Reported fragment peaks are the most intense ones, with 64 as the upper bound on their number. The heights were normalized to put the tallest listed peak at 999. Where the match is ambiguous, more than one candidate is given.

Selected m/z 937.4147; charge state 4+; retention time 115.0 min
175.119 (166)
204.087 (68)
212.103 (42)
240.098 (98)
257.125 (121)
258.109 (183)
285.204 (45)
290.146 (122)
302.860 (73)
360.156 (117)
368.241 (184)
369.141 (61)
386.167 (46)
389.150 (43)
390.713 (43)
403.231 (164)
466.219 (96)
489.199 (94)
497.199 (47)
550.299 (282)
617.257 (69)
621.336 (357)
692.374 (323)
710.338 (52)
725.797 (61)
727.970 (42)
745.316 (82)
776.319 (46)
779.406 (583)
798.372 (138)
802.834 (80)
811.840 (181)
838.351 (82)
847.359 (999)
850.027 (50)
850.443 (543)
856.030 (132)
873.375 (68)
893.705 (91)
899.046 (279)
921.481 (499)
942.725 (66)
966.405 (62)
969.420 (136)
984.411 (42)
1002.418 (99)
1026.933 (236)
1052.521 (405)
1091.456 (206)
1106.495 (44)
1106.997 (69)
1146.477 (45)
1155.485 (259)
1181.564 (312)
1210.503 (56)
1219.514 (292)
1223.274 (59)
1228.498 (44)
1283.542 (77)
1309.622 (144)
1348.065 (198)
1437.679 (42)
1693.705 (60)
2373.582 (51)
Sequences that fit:
1. RKT[+79.9663]PPMSPAC[+57.0215]EDTAAPFDEQQQEMAASAAFIDR, 0.90
2. RKTPPMS[+79.9663]PAC[+57.0215]EDTAAPFDEQQQEMAASAAFIDR, 0.10
PTMs: phosphorylation on T3 and carbamidomethylation on C10
Precursor error: +2.3 ppm
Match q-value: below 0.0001
From protein: MAGUK p55 subfamily member 3 (MPP3, Q13368)
Position in protein: 511-543
Residues the ladder does not order: R1-K2, P4-D12, P16-F17
Annotation, taking the likeliest candidate: y(1) +R = 175.119 | y(2) +D = 290.146 | y(3) +I = 403.231 | y(4) +F = 550.299 | y(5) +A = 621.336 | y(6) +A = 692.374 | y(7) +S = 779.406 | y(8) +A = 850.443 | y(9) +A = 921.481 | y(10) +M = 1052.521 | y(11) +E = 1181.564 | y(12) +Q = 1309.622 | y(13) +Q = 1437.679 | b(2) +RK = 285.204 | b(3) +T[+79.9663] = 466.219 | b(12)++ = 725.797 | b(13)++ +T = 776.319 | b(14)++ +A = 811.840 | b(15) +A = 1693.705 | b(15)++ = 847.359 | b(17)++ +PF = 969.420 | b(18)++ +D = 1026.933 | b(19)++ +E = 1091.456 | b(19)+++ = 727.970 | b(20)++ +Q = 1155.485 | b(21)++ +Q = 1219.514 | b(22)++ +Q = 1283.542 | b(22)+++ = 856.030 | b(23)++ +E = 1348.065 | b(23)+++ = 899.046 | b(24)+++ +M = 942.725 | b(25)+++ +A = 966.405 | y(13)-H2O++ = 710.338 | b(3)-H3PO4 = 368.241 | b(7)-H3PO4++ = 390.713 | b(14)-H2O++ = 802.834 | b(15)-H3PO4++ = 798.372 | b(15)-H2O++ = 838.351 | b(20)-H3PO4++ = 1106.495 | b(20)-H2O++ = 1146.477 | b(21)-H2O++ = 1210.503 | internal EQ-H2O = 240.098 | internal QQ = 257.125 | internal EQ = 258.109 | internal PFD = 360.156 | internal EQQ = 386.167 | internal QEM = 389.150 | internal PFDE = 489.199 | internal PFDEQ = 617.257 | internal PFDEQQ = 745.316 | b(20)-H3PO4++ M+1 = 1106.997

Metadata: Biological source: Homo sapiens. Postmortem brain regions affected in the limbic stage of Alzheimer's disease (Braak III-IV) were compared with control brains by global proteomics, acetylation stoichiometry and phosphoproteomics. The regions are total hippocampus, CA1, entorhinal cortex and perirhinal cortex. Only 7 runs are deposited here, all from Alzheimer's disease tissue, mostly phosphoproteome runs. The peptides come from proteins digested with trypsin. Mass spectrometer: Q Exactive HF. Fragmentation method: HCD.